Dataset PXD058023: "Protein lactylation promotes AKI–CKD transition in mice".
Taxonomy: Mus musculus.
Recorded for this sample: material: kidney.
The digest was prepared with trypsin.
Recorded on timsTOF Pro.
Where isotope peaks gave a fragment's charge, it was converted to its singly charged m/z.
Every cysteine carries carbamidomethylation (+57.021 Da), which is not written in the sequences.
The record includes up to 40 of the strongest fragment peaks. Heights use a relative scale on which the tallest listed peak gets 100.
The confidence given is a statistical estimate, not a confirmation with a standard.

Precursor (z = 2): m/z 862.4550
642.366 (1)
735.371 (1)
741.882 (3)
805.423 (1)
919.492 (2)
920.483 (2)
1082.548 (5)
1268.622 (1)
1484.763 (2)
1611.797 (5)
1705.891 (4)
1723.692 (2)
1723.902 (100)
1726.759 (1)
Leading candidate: LQK(hib)WYLATSDKER (0.40)
Precursor neutral mass: 1722.895 Da
Ion assignments:
642.366 → b4
735.371 → y6
741.882 → y11(2+)
805.423 → b5
919.492 → y8
1082.548 → y9
1268.622 → y10
1723.902 → precursor